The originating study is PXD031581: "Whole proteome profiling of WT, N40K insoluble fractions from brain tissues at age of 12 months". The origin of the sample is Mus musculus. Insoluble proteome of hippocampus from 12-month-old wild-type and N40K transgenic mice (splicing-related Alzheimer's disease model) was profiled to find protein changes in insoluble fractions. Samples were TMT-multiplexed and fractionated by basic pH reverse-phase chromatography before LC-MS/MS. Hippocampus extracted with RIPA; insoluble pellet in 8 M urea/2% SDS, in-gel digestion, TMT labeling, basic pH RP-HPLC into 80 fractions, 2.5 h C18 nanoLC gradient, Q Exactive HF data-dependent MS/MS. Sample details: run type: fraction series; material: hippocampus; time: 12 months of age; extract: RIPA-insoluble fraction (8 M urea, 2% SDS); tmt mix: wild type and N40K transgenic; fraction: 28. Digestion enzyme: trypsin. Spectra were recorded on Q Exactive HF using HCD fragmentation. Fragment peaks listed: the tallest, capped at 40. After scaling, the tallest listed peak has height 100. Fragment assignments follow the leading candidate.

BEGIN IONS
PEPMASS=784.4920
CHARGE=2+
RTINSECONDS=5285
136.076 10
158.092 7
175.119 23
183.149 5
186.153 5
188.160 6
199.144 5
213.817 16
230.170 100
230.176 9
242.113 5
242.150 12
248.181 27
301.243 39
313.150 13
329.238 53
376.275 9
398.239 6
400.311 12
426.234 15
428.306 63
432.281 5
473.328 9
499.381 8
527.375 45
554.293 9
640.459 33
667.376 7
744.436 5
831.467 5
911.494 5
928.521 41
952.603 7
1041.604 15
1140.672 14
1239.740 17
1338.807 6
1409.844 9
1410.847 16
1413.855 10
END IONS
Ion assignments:
mz,ion
158.09,y1-NH3
175.12,y1
199.14,VV internal
230.17,intact tag
242.11,PSG internal
242.15,LQ internal
301.24,a1
313.15,PSGA internal
329.24,b1
400.31,a2
426.23,PSGAL internal
428.31,b2
499.38,a3
527.38,b3
554.29,PSGALQ internal
640.46,b4
744.44,y7
831.47,y8
911.49,y9-NH3
928.52,y9
952.60,b8
1041.60,y10
1140.67,y11
1239.74,y12
Potential peptides: {"[TMT6plex]-VVVLPSGALQISR": "high"}
Modified residues: a TMT 6/10/11-plex tag on the N-terminus
Calculated monoisotopic mass: 1566.9660 Da
Intensity explained: 78%
Bond coverage: 8 of 12
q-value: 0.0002
Order taken from the database: G7-A8, L9-S12